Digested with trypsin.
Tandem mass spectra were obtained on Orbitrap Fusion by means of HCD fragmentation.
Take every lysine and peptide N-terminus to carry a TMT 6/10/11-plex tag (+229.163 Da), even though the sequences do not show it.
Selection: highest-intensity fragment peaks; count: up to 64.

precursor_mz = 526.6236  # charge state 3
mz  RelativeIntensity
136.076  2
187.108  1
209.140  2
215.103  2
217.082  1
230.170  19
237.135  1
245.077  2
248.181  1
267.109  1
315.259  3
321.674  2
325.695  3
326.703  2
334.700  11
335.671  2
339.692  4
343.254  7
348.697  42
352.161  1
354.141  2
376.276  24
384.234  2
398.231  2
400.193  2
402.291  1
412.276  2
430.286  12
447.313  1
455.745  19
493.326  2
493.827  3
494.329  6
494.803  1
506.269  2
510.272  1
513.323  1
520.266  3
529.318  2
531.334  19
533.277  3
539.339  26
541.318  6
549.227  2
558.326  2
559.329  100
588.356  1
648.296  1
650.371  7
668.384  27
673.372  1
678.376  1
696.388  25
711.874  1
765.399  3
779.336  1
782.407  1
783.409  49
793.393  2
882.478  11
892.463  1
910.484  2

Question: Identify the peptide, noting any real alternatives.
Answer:
1. ISEHVDEYK, very strong

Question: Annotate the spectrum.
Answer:
376.276 → y1
539.339 → y2
668.384 → y3
783.409 → y4
882.478 → y5
510.272 → y6 2+
343.254 → b1
430.286 → b2
559.329 → b3
696.388 → b4
348.697 → b4 2+
398.231 → b5 2+
910.484 → b6
455.745 → b6 2+
520.266 → b7 2+
650.371 → y3-H2O
765.399 → y4-H2O
412.276 → b2-H2O
541.318 → b3-H2O
678.376 → b4-H2O
339.692 → b4-H2O 2+
315.259 → a1
402.291 → a2
531.334 → a3
187.108 → int. VD-CO
209.140 → int. HV-CO
215.103 → int. VD
217.082 → int. SE
237.135 → int. HV
245.077 → int. DE
267.109 → int. EH
352.161 → int. HVD
354.141 → int. SEH
136.076 → imm Y
230.170 → cleaved tag

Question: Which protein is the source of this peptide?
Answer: Apoptosis inhibitor 5 homolog (cass, Q9V431), residues 21 to 29.

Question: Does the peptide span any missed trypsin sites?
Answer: No site was missed.